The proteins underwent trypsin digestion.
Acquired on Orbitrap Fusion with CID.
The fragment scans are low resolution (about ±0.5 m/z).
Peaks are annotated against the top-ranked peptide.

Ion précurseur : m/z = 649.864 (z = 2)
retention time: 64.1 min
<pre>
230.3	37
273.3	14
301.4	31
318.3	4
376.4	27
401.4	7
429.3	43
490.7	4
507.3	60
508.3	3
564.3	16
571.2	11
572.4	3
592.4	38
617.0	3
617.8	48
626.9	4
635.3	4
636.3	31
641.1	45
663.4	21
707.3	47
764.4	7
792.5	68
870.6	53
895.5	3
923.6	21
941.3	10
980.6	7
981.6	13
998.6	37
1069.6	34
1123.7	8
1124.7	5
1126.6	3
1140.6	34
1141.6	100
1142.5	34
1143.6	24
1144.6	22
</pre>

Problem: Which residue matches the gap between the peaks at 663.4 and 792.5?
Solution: The match is glutamate (E): gap 129.1, residue mass 129.0.

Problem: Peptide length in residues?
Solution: 7 residues in total.

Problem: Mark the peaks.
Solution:
376.4  y1 +K[+229.1629]
507.3  y2 +M
636.3  y3 +E
707.3  y4 +A
870.6  y5 +Y
998.6  y6 +Q
301.4  b1 +[+229.1629]-A
429.3  b2 +Q
592.4  b3 +Y
663.4  b4 +A
792.5  b5 +E
923.6  b6 +M
980.6  y6-H2O
981.6  y6-NH3
490.7  y6-H2O(2+)
273.3  a1
401.4  a2
564.3  a3
635.3  a4
764.4  a5
895.5  a6
641.1  prec-H2O(2+)
508.3  y2 iso1

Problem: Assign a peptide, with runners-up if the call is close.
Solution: [+229.1629]-AQYAEMK[+229.1629]
Probability: 0.99

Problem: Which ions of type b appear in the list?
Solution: b1, b2, b3, b4, b5 and b6.

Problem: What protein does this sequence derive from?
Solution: Uncharacterized protein (PAPYR_2357, A0ABQ8UQ68), residues 340 to 346.

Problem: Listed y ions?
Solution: y1, y2, y3, y4, y5 and y6.